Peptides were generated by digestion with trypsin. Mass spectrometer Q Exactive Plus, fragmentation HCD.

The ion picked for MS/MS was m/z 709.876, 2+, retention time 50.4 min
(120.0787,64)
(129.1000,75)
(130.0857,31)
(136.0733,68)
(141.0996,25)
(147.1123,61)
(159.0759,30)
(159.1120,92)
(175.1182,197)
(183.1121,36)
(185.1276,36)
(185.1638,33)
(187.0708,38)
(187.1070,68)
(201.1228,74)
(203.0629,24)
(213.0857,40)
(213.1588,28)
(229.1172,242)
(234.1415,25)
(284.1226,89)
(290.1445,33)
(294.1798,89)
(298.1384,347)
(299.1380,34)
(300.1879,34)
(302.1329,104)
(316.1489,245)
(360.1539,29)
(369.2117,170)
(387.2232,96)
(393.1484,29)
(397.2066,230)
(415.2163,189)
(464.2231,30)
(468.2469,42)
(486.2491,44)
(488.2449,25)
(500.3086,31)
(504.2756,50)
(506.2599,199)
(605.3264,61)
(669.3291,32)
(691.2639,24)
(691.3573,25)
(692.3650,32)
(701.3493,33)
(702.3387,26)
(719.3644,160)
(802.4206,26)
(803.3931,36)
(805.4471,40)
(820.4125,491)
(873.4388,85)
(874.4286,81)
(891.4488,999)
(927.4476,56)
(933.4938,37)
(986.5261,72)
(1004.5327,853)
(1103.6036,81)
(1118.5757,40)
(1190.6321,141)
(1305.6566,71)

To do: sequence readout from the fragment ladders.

For precursor m/z 709.876 and charge 2+: neutral mass 1417.737 Da.

With water plus a proton (19.018) as the starting point, the y ladder from the C-terminus reads:
y1 175.1182: +156.1004 = R
y2 290.1445: +115.0263 = D
y4 504.2756: +214.1311 = a gap that may be L/I + T (this step gives no order)
y5 605.3264: +101.0508 = T
y6 719.3644: +114.0380 = N
y7 820.4125: +101.0481 = T
y8 891.4488: +71.0363 = A
y9 1004.5327: +113.0839 = L/I
y10 1103.6036: +99.0709 = V
y11 1190.6321: +87.0285 = S
y12 1305.6566: +115.0245 = D
Step from the final y ion to the whole peptide (MH+): 113.09 = L/I

b ions in order from the N-terminus, measured from a proton (1.007):
b2 229.1172: +228.1099 = a gap that may be D + L/I, or E + V, or M + P (this step gives no order)
b3 316.1489: +87.0317 = S
b4 415.2163: +99.0674 = V

What the steps support is LDSVLATNT(214.1311 Da)DR; they leave the rest open. Leu and Ile weigh the same, so both are written L.

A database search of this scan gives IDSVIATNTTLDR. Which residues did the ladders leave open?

Gap 214.1311 -> TL (214.132)
Total: 1417.741 Da calculated, 1417.737 Da from the precursor.

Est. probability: 0.99
Assignments: 175.1182 y1; 290.1445 y2; 504.2756 y4; 605.3264 y5; 719.3644 y6; 820.4125 y7; 891.4488 y8; 1004.5327 y9; 1103.6036 y10; 1190.6321 y11; 1305.6566 y12; 229.1172 b2; 316.1489 b3; 415.2163 b4; 701.3493 y6-18; 702.3387 y6-17; 803.3931 y7-17; 873.4388 y8-18; 874.4286 y8-17; 986.5261 y9-18; 298.1384 b3-18; 397.2066 b4-18; 201.1228 a2; 387.2232 a4; 159.1120 SV-28 internal; 185.1276 IA internal; 185.1638 VI-28 internal; 187.1070 SV internal; 213.1588 VI internal; 284.1226 DSV-18 internal; 300.1879 SVI internal; 302.1329 DSV internal